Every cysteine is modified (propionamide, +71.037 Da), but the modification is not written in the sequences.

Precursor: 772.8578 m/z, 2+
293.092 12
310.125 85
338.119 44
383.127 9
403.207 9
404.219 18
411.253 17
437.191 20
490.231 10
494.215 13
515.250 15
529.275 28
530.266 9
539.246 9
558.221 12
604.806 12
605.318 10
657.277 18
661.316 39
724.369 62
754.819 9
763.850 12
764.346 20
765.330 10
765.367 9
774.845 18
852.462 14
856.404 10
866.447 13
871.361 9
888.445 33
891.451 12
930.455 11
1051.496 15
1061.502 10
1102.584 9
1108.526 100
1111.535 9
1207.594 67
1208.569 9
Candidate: CYVGYNIEQEQK
How sure: 0.99
Formula: C67H101N17O23S; Calculated monoisotopic mass: 1543.6977 Da; Error: +2.2 ppm; Matched intensity: 59%; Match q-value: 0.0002; From protein: Actin-related protein 2 (ACTR2, P61160); Location: 221-232; Organism: Homo sapiens; Order taken from the database: C1-Y2, N6-I7, E8-Q9, E10-K12
What each peak is: 1108.526 is y_9, 310.125 is a_2, 1207.594 is y_10, 338.119 is b_2, 661.316 is y_5, 888.445 is y_7, 437.191 is b_3, 764.346 is parent-17^2, 404.219 is y_3, 657.277 is b_5, 1051.496 is y_8, 515.250 is y_4-17, 494.215 is b_4, 763.850 is parent-18^2

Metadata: The sample derives from Homo sapiens. Sample conditions: material: cerebral cortex; clinical group: Alzheimer disease; extract: sarkosyl-insoluble fraction. Digestion of the proteins employed trypsin. The data come from timsTOF Pro.